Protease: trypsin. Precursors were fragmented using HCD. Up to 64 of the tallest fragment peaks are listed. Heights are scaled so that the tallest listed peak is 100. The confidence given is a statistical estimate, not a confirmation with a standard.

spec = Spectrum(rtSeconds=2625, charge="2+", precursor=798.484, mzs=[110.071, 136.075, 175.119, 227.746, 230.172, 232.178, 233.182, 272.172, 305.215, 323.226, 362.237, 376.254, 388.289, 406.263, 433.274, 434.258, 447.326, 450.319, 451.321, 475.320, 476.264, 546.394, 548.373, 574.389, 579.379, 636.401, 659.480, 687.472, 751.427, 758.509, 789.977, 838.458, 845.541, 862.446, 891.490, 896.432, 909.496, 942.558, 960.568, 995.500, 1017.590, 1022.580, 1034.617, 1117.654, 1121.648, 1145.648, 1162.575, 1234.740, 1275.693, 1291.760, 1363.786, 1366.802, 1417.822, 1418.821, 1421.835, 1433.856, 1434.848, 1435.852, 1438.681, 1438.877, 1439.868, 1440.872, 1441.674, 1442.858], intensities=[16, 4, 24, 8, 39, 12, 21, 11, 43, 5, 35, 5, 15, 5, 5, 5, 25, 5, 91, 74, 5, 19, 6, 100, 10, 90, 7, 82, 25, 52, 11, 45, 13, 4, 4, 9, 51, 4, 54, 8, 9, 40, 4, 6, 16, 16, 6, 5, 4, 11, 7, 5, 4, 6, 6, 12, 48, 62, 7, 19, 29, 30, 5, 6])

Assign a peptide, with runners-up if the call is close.
(+304.21)-GLVLASDGQK(+304.21), probability 99%

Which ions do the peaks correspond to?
{"305.215": "intact tag", "362.237": "b1+", "447.326": "a2+", "451.321": "y1+", "475.320": "b2+", "546.394": "a3+", "574.389": "b3+", "579.379": "y2+", "636.401": "y3+", "659.480": "a4+", "687.472": "b4+", "751.427": "y4+", "758.509": "b5+", "789.977": "precursor-NH3++", "838.458": "y5+", "845.541": "b6+", "891.490": "y6-H2O+", "909.496": "y6+", "942.558": "b7-H2O+", "960.568": "b7+", "1017.590": "b8+", "1022.580": "y7+", "1117.654": "a9+", "1121.648": "y8+", "1145.648": "b9+", "1234.740": "y9+"}